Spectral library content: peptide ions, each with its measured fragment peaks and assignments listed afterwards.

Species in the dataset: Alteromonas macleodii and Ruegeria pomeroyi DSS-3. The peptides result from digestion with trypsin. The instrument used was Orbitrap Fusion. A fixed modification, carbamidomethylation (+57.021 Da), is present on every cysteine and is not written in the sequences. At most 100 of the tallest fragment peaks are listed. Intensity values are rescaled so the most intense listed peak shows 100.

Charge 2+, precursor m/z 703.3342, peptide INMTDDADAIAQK
(153.066 2)
(155.118 2)
(157.133 2) [int AI-CO]
(160.079 5)
(170.092 13)
(183.077 3)
(183.113 21)
(185.128 3) [int AI]
(187.071 3) [int DA]
(200.103 8) [int AQ]
(200.139 13) [a2]
(201.069 2)
(205.100 5) [int MT-CO]
(211.108 22) [b2-NH3]
(217.082 3) [int TD]
(218.096 13) [int NM-CO]
(228.134 100) [b2]
(229.064 4)
(231.061 2) [int DD]
(233.095 6) [int MT]
(239.150 2)
(240.134 4)
(246.091 10) [int NM]
(257.161 9) [y2-H2O]
(258.109 3) [int ADA]
(258.145 16) [y2-NH3]
(266.150 8)
(275.171 13) [y2]
(300.155 4) [int DAI]
(302.095 6) [int DDA]
(311.171 4)
(312.101 2)
(313.187 2) [int IAQ]
(314.153 4)
(329.128 3) [int NMT-H2O]
(329.182 3) [y3-NH3]
(330.111 5)
(332.109 4) [int TDD]
(341.164 2) [b3-H2O]
(342.147 5) [b3-NH3]
(346.208 54) [y3]
(347.139 4) [int NMT]
(348.119 2)
(359.174 8) [b3]
(367.198 2)
(371.192 4) [int ADAI]
(373.135 8) [int DADA]
(397.190 2)
(403.146 3) [int TDDA]
(415.201 5)
(417.124 5) [int DDAD]
(425.184 4)
(427.130 2)
(442.217 2)
(443.197 4) [b4-NH3]
(459.292 17) [y4]
(463.150 3) [int MTDD]
(470.151 2)
(486.219 5)
(488.161 12)
(500.162 4)
(518.173 5)
(530.329 23) [y5]
(534.186 2)
(557.255 2)
(559.190 2)
(571.198 7)
(580.765 2) [y11-H2O^2]
(589.210 10)
(601.247 6)
(613.181 2)
(631.200 3)
(637.787 2) [y12-H2O^2]
(645.356 13) [y6]
(649.213 3)
(660.250 2)
(672.280 4)
(684.291 3)
(716.393 15) [y7]
(720.249 5)
(755.322 2)
(773.336 3)
(799.255 2)
(815.315 2)
(817.268 2)
(831.421 17) [y8]
(833.319 2)
(834.306 2)
(912.341 2)
(929.416 3) [y9-NH3]
(930.350 2) [b9-NH3]
(946.447 35) [y9]
(1029.482 3) [y10-H2O]
(1047.495 46) [y10]
(1160.526 3) [y11-H2O]
(1178.535 26) [y11]
(1188.513 2)
(1275.553 3) [y12-NH3]
(1292.578 8) [y12]
(1303.549 2)
Match probability: 99%

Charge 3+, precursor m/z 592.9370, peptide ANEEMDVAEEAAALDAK
(155.081 10)
(157.133 81) [int AL-CO]
(158.092 8) [a2]
(169.061 22) [b2-NH3]
(171.113 7) [int VA]
(173.092 28) [int AE-CO]
(175.119 18)
(185.128 43) [int AL]
(186.088 44) [b2]
(187.072 10) [int DA]
(187.107 10) [int DV-CO]
(187.144 8)
(200.139 11) [y2-H2O]
(201.087 58) [int AE]
(201.123 10) [y2-NH3]
(214.118 15) [int AAA]
(215.103 9) [int DV]
(218.150 89) [y2]
(229.118 11) [int LD]
(231.096 10) [int EE-CO]
(240.134 9)
(241.082 28) [int EE-H2O]
(244.093 16) [int NE]
(247.075 18) [int MD]
(248.160 11)
(249.123 62)
(250.123 10)
(254.114 8) [int EAA-H2O]
(258.108 8)
(259.092 37) [int EE]
(272.124 16) [int EAA]
(277.118 38)
(286.138 9) [int DVA]
(297.156 8)
(298.104 16) [b3-NH3]
(300.156 33) [int VAE]
(312.119 25) [int AEE-H2O]
(315.130 23) [b3]
(315.167 8) [y3-H2O]
(325.151 13)
(329.146 11)
(330.129 22) [int AEE]
(333.176 65) [y3]
(343.161 9) [int EAAA]
(346.144 8) [int MDV]
(358.108 8) [int EMD-H2O]
(359.240 15)
(361.243 15)
(371.193 25) [int AALD]
(372.121 8)
(373.134 17) [int NEE]
(376.116 7) [int EMD]
(381.138 7)
(383.156 26)
(399.151 10)
(401.168 10) [int AEEA]
(409.134 8)
(427.143 17) [b4-NH3]
(435.187 8)
(442.225 12)
(444.170 22) [b4]
(446.261 55) [y4]
(454.194 9)
(474.329 8)
(487.150 13)
(488.283 17)
(505.158 9) [int EEMD]
(517.298 82) [y5]
(548.274 8)
(575.212 9) [b5]
(588.335 100) [y6]
(601.367 28)
(655.203 8)
(659.372 81) [y7]
(666.355 13)
(672.228 7) [b6-H2O]
(673.215 12) [b6-NH3]
(690.239 31) [b6]
(708.435 11)
(716.393 44)
(737.392 22)
(770.406 13) [y8-H2O]
(772.279 19) [b7-NH3]
(788.415 57) [y8]
(789.305 17) [b7]
(796.393 9)
(814.403 15)
(815.464 9)
(837.469 10)
(843.320 12) [b8-NH3]
(850.478 14)
(860.343 12) [b8]
(872.483 51)
(899.462 12)
(908.508 32)
(917.457 32) [y9]
(927.488 12)
(983.516 12)
(988.495 19) [y10]
(1001.526 70)
Match probability: 99%

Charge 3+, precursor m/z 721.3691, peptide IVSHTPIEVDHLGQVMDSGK
(173.128 19)
(175.119 10)
(183.149 5)
(185.128 4)
(185.165 26) [a2]
(195.087 3) [y4-NH3^2]
(197.103 6)
(201.123 29)
(204.134 10) [y2]
(211.143 6)
(213.159 11) [b2]
(215.139 4)
(225.098 30)
(227.102 4)
(229.118 4)
(239.114 9)
(254.149 6)
(256.166 5)
(264.108 4)
(268.165 4)
(272.159 42)
(285.156 4) [int GQV]
(291.166 27) [y3]
(308.134 4) [int SHT-H2O]
(315.202 4)
(325.187 13)
(326.145 20) [int SHT]
(339.202 5)
(340.186 5) [int PIE]
(343.197 33)
(371.192 4)
(376.213 12)
(406.192 11) [y4]
(409.255 4) [a4]
(411.261 4)
(411.733 16)
(426.235 6)
(428.290 5)
(437.252 5) [b4]
(438.270 10)
(447.251 17)
(456.284 8)
(482.769 13)
(518.287 6)
(520.286 4) [b5-H2O]
(521.306 7)
(525.302 7)
(536.264 6) [y10^2]
(537.230 9) [y5]
(538.303 12) [b5]
(539.313 12)
(554.289 5)
(572.314 100)
(605.812 4) [b11-H2O^2]
(614.817 6) [b11^2]
(615.634 4)
(636.298 4) [y6]
(644.643 6)
(650.985 6)
(687.341 14)
(691.343 6) [int PIEVDH]
(713.392 3)
(716.033 5)
(751.419 4)
(754.420 14)
(764.385 4) [y14^2]
(774.392 4)
(788.388 52)
(804.421 6) [b15-H2O^2]
(812.900 21) [y15^2]
(821.380 34) [y8]
(822.370 11)
(825.457 8)
(854.922 4) [y16-NH3^2]
(863.428 9) [y16^2]
(863.929 11) [y16^2+i]
(887.458 39)
(934.463 15) [y9]
(954.502 8)
(959.492 8)
(966.470 4) [y18-H2O^2]
(975.483 5) [y18^2]
(975.970 6)
(988.503 74)
(1053.565 5)
(1054.566 5)
(1061.531 4)
(1071.516 6) [y10]
(1072.555 7)
(1091.566 10) [b10]
(1101.589 23)
(1106.605 4)
(1124.594 3)
(1172.620 12)
(1186.551 6) [y11]
(1243.676 6)
(1285.621 4) [y12]
(1334.628 5)
(1414.669 3) [y13]
(1624.792 6) [y15]
Match probability: 99%